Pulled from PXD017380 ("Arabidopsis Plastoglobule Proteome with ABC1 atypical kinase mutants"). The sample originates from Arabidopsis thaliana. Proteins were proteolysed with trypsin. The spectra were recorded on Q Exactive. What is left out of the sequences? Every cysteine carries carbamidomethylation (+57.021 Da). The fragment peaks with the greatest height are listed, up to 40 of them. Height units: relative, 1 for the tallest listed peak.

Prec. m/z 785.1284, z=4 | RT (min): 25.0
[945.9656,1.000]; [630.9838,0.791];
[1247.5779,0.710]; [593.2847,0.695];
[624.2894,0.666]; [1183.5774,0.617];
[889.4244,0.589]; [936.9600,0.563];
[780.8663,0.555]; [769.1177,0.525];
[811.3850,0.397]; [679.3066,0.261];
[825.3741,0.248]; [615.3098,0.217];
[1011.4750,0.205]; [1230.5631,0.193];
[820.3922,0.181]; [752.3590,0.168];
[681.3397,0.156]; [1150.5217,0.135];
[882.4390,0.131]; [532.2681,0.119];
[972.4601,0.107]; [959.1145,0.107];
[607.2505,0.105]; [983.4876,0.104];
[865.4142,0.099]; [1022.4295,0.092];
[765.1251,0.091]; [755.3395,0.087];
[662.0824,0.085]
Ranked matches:
1. LRPEGEEAEKEDEHKIPNGNSVM[Oxidation]VEER: 90%
Modified residues: oxidation on M23 | Calculated mass: 3136.4731 Da | Precursor error: +3.6 ppm | Matched intensity: 85% | Bond coverage: 10 of 26 | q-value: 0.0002
Assignments: y4 at 532.2681, b15^3 at 593.2847, y5-64 at 615.3098, y11^2 at 624.2894, b16^3 at 630.9838, y5 at 679.3066, precursor-17^4 at 780.8663, b7 at 811.3850, b22^3 at 820.3922, b14^2 at 825.3741, y7 at 865.4142, b8 at 882.4390, b15^2 at 889.4244, b16-18^2 at 936.9600, b16^2 at 945.9656, a9 at 983.4876, b9 at 1011.4750, y10 at 1150.5217, y11-64 at 1183.5774, y11-17 at 1230.5631, y11 at 1247.5779